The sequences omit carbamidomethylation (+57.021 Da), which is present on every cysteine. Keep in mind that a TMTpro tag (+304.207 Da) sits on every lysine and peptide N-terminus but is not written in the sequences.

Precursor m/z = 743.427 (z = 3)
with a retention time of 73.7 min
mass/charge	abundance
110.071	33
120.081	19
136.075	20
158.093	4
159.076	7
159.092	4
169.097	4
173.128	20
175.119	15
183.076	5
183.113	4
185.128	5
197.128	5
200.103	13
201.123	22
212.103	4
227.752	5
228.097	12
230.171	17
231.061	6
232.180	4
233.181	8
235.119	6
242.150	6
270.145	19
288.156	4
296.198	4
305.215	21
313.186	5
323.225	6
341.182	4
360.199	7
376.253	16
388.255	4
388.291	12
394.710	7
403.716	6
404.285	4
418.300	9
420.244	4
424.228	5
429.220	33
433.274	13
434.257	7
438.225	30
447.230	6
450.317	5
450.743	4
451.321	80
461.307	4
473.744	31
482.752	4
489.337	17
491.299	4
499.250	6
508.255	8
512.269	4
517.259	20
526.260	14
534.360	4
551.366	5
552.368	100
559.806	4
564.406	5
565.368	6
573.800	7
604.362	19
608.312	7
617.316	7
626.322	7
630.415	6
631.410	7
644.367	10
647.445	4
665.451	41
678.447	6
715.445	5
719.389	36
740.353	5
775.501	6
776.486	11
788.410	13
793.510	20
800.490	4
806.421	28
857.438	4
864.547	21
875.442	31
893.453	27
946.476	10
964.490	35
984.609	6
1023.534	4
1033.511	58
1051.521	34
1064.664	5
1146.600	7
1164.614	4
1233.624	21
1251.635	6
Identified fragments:
ion	m/z
y_1 +K	451.321
y_2 +T	552.368
y_3 +L	665.451
y_4 +Q	793.510
y_5 +A	864.547
y_7 +SL	1064.664
b_1 +A	376.253
b_2 +I	489.337
b_3 +D	604.362
b_4 +D	719.389
b_5 +S	806.421
b_6 +S	893.453
b_7 +A	964.490
b_8 +S	1051.521
b_9 +I	1164.614
b_10 +S	1251.635
y_2-H2O	534.360
y_3-H2O	647.445
y_4-H2O	775.501
y_4-NH3	776.486
y_4-H2O²⁺	388.255
b_5-H2O	788.410
b_6-H2O	875.442
b_7-H2O	946.476
b_8-H2O	1033.511
b_9-H2O	1146.600
b_10-H2O	1233.624
int(SA)	159.076
int(SI-CO)	173.128
int(SI-H2O)	183.113
int(LA)	185.128
int(AQ)	200.103
int(SI)	201.123
int(DD)	231.061
int(QL)	242.150
int(SIS-H2O)	270.145
int(SIS)	288.156
int(LAQ)	313.186
whole tag	305.215
Match: AIDDSSASISLAQLTK - 99%
Formula: C84[13C]14H168N20[15N]4O33; Monoisotopic mass: 2227.2557 Da; Matched intensity: 60%; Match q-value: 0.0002; Protein match: E3 ubiquitin-protein ligase RBBP6 (RBBP6, Q7Z6E9); Organism: Homo sapiens

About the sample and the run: The material is from Homo sapiens. Conditions of this sample: material: cells. enzyme=trypsin. Fragmentation was done with HCD.